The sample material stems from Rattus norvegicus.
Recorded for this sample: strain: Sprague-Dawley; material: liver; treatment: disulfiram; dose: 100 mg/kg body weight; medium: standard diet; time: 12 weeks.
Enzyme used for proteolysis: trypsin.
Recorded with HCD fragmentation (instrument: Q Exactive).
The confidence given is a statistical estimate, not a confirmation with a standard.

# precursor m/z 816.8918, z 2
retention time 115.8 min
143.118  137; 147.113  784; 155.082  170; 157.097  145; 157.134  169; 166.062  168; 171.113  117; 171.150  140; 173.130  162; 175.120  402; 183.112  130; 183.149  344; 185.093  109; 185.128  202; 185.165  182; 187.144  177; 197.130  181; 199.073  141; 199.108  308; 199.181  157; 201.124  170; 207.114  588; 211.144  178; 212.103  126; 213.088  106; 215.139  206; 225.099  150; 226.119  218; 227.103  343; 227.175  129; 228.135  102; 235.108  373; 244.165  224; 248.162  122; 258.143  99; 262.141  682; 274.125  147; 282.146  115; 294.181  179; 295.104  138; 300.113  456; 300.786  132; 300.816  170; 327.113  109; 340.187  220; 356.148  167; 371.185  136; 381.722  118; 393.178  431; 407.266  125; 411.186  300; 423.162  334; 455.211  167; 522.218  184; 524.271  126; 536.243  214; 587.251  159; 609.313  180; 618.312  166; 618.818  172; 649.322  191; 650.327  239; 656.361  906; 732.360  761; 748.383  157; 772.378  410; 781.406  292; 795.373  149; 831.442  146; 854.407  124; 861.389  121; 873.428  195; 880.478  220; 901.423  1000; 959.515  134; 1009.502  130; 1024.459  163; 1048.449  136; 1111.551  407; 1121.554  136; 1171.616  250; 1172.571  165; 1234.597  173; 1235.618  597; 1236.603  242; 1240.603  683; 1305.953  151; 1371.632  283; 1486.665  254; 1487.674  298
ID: C(+39.99)RVPIYEPLEMDK
Probability correct: 75%
Measured neutral mass: 1631.769 Da
Annotation: 901.42 = b7; 147.11 = y1; 732.36 = y6; 1240.60 = b10; 262.14 = y2; 300.11 = b2; 393.18 = y3; 772.38 = b6; 1111.55 = b9; 1487.67 = b12+i; 1371.63 = b11; 1486.67 = b12; 340.19 = internal-EPL; 873.43 = a7; 522.22 = y4; 609.31 = b5; 1234.60 = y10; 1024.46 = y8; 371.19 = a3; 861.39 = y7